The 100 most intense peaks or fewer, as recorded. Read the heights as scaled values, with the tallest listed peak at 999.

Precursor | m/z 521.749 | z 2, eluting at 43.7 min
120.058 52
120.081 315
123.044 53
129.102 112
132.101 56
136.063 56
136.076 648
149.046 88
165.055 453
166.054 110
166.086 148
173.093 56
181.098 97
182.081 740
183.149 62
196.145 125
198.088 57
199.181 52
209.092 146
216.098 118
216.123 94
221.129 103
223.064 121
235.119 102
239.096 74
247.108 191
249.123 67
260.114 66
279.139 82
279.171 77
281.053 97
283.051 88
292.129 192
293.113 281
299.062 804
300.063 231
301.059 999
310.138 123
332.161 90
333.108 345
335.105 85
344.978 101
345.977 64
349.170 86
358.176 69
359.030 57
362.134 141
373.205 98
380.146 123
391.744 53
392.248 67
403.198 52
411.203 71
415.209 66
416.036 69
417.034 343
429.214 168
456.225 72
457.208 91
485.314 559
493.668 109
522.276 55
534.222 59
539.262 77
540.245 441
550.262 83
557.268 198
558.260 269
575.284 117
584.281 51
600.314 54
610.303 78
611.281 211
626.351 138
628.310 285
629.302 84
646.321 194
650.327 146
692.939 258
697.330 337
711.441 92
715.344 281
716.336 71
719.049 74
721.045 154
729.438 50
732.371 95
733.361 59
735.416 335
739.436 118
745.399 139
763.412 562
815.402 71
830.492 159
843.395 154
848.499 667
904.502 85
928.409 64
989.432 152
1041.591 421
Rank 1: QPTFTASQY, 99%
Mods: none
Molecular formula: C47H67N11O16
Calculated mass: 1041.4767 Da
Matched intensity: 26%
Bonds covered: 5 of 8
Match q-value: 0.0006
Protein match: E3 ubiquitin-protein ligase UBR4 (UBR4, Q5T4S7)
Protein's organism: Homo sapiens
Neutral mass: 1041.483 Da
Stretches of unproven order: Q1-T3, F4-T5
Matched peaks: 120.081: imm. F; 136.076: imm. Y; 182.081: y1; 209.092: b2-NH3; 292.129: y2-H2O; 293.113: y2-NH3; 310.138: y2; 380.146: y3-NH3; 456.225: b4-H2O; 457.208: b4-NH3; 557.268: b5-H2O; 558.260: b5-NH3; 575.284: b5; 628.310: b6-H2O; 629.302: b6-NH3; 646.321: b6; 715.344: b7-H2O; 716.336: y6; 733.361: b7; 843.395: b8-H2O

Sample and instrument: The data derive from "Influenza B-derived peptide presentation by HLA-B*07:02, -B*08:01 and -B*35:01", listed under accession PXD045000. Sampled organism(s): Homo sapiens. The sample: strain: C1R.B*35:01; material: B-lymphoblastoid cells; genotype: transfected with HLA-B*35:01; treatment: uninfected; extract: HLA class I peptides immunopurified with W6/32 antibody; fraction: pool 3. The peptides were analyzed without enzymatic digestion. Data acquired on Q Exactive.